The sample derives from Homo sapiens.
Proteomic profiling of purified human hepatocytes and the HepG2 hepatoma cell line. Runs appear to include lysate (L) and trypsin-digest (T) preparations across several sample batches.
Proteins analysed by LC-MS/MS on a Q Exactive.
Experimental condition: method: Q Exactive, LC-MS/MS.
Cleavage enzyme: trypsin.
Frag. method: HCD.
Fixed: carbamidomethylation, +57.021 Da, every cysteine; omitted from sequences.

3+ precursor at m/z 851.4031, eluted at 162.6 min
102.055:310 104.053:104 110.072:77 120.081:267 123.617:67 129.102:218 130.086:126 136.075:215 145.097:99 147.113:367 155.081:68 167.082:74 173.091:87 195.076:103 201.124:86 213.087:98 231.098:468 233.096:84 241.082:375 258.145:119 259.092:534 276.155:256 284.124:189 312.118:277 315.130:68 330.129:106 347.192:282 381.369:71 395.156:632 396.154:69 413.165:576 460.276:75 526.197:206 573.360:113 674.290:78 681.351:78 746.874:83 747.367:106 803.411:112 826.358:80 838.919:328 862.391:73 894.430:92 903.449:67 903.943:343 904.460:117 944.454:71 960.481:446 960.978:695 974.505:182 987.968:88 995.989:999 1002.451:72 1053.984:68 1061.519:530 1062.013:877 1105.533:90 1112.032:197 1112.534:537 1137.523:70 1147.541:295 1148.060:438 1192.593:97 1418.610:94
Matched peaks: 102.055 [a1], 104.053 [immonium M], 129.102 [y1-H2O], 130.086 [y1-NH3], 145.097 [int AT-CO], 147.113 [y1], 155.081 [int AT-H2O], 173.091 [int AT], 231.098 [a2], 233.096 [int TM], 241.082 [b2-H2O], 258.145 [y2-H2O], 259.092 [b2], 276.155 [y2], 312.118 [b3-H2O], 315.130 [int ANE], 330.129 [b3], 347.192 [y3], 413.165 [b4-H2O], 460.276 [y4], 573.360 [y5], 681.351 [y12^2], 746.874 [y13^2], 803.411 [y14^2], 903.449 [y16^2], 995.989 [y18^2], 1061.519 [y19^2], 1062.013 [y19^2 13C], 1112.032 [y20^2]
Best candidate: EEATMANEALMRSEETADLLAEK 99%
Elemental formula: C104H174N28O42S2
Theoretical neutral mass: 2551.1782 Da
Intensity explained: 54%
Backbone bonds with an ion: 13 of 22
Protein: Merlin (NF2, P35240)
Residues: 365-387
Organism: Homo sapiens
Observed mass: 2551.187 Da
Order taken from the database: A6-N7, E8-A9, R12-D18